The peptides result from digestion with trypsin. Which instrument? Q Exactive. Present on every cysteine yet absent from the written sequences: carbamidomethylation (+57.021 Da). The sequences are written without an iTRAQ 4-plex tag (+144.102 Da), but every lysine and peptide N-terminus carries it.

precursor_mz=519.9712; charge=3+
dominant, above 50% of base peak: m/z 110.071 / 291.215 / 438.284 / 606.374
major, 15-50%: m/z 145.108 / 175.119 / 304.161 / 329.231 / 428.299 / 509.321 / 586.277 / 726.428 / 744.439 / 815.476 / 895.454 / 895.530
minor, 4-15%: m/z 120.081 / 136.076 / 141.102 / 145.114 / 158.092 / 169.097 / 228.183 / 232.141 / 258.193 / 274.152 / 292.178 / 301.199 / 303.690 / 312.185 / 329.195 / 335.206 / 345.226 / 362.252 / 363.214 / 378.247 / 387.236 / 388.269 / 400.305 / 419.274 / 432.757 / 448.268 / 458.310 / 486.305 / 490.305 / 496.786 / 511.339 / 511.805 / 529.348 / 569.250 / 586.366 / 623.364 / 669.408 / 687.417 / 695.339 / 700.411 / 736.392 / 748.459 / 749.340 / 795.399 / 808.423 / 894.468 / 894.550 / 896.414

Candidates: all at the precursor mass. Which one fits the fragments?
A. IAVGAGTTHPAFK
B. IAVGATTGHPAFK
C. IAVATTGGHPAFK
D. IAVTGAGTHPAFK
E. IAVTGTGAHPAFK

E, i.e. IAVTGTGAHPAFK.

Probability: 99%
Peak identities: y4 at 606.374, H immonium at 110.071, y1 at 291.215, y2 at 438.284, intact tag at 145.108, y3 at 509.321, b3 at 428.299, b7 at 744.439, b8 at 815.476, b7-18 at 726.428, b2 at 329.231, y4^2 at 303.690, b1 at 258.193, b4 at 529.348, a3 at 400.305, b5 at 586.366, b4-18 at 511.339, internal-PA at 169.097, b6 at 687.417, internal-PA-28 at 141.102, F immonium at 120.081, b6-18 at 669.408